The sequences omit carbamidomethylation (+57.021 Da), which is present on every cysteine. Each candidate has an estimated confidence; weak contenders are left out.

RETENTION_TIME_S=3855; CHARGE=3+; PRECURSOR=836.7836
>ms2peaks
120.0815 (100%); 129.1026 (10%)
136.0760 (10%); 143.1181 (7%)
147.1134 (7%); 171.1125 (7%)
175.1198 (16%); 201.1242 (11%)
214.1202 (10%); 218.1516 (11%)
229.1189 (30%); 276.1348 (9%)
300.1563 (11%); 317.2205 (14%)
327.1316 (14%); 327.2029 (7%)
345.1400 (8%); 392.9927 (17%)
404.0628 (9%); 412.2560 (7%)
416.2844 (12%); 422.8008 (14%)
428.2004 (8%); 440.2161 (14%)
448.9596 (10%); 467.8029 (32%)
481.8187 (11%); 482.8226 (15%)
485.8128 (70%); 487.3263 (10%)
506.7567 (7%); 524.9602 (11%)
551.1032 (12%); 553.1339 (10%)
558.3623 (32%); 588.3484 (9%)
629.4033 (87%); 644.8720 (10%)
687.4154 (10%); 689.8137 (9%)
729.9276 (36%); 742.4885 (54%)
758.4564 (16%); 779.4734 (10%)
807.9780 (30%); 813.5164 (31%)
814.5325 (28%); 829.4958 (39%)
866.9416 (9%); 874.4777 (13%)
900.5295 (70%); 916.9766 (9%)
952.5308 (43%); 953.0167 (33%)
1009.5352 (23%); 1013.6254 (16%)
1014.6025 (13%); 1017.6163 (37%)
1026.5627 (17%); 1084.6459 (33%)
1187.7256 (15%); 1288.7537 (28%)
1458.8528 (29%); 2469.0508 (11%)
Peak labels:
120.0815	imm F
143.1181	int(GL-28)
171.1125	int(GL)
175.1198	y1
201.1242	a2
214.1202	int(GVG)
229.1189	b2
276.1348	int(GFA)
300.1563	b3
327.2029	int(GVGL)
345.1400	int(DAGT)
440.2161	b5-18
588.3484	y5
644.8720	y13(2+)
687.4154	y6
729.9276	y15(2+)
758.4564	y7
779.4734	y16(2+)
807.9780	y17(2+)
829.4958	y8
900.5295	y9
952.5308	y20(2+)
1013.6254	y10
1084.6459	y11
1288.7537	y13
1458.8528	y15
Best match: LDAGTFGTMGVGLGFAIAAAVVAKDR
Estimated confidence: near certain, 99%
Mods: none | Formula: C112H182N30O33S | Monoisotopic mass: 2507.3206 Da | Bond coverage: 15 of 25 | From protein: 2-hydroxyacyl-CoA lyase 1 (HACL1, Q9UJ83) | Protein positions: 418-443 | Protein's organism: Homo sapiens | Order taken from the database: L1-D2, G4-F6, G7-M9, G12-L13, G14-F15, V22-D25

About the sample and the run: The sample under study is from Homo sapiens. Digestion of the proteins employed trypsin. Spectra were acquired by HCD fragmentation.